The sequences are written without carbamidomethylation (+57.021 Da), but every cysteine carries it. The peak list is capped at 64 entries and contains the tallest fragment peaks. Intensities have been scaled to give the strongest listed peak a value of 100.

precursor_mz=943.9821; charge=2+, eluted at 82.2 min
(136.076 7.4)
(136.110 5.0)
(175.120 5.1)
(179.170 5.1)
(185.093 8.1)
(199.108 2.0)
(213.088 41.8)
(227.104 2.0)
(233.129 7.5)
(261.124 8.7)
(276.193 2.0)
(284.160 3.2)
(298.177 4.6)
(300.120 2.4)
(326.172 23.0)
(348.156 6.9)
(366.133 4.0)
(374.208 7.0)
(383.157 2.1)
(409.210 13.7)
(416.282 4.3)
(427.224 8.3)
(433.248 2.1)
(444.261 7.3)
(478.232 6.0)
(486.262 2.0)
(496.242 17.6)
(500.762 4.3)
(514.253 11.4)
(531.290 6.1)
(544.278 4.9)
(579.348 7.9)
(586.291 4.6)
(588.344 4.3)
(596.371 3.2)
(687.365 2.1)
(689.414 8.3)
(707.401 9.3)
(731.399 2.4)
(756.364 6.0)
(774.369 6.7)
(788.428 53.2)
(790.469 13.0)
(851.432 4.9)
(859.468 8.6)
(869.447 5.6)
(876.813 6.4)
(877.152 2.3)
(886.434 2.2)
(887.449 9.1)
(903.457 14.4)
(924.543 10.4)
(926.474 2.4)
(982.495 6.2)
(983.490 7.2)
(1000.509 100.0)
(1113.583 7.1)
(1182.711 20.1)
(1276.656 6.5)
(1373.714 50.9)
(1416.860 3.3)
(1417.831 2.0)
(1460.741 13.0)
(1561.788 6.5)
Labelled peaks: imm. Y = 136.076 | y1 = 175.120 | a2 = 185.093 | PT internal = 199.108 | b2 = 213.088 | PY-CO internal = 233.129 | PY internal = 261.124 | a3 = 298.177 | b3 = 326.172 | SPY internal = 348.156 | PYL internal = 374.208 | b4-H2O = 409.210 | b4 = 427.224 | y4 = 444.261 | b5-H2O = 496.242 | y10^2+ = 500.762 | b5 = 514.253 | y5 = 531.290 | PYLPN(+0.98) internal = 586.291 | y13^2+ = 687.365 | y7 = 731.399 | b7-H2O = 756.364 | b7 = 774.369 | y8 = 788.428 | b8-H2O = 869.447 | y9-NH3 = 886.434 | b8 = 887.449 | y9 = 903.457 | y10-H2O = 982.495 | y10-NH3 = 983.490 | y10 = 1000.509 | y11 = 1113.583 | y12 = 1276.656 | y13 = 1373.714 | y14 = 1460.741 | y15 = 1561.788
Proposed sequence: PDLTSPYLPN(+0.98)GSLSPTAR
Match confidence: very high, 99%
Modified residues: deamidation on N10
Precursor error: +4.0 ppm
Explained intensity: 77%
Observed mass: 1885.950 Da
Residues the ladder does not order: P1-D2, S12-L13, P15-A17

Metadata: Organism(s): Homo sapiens. The technique used to fragment the peptides was HCD.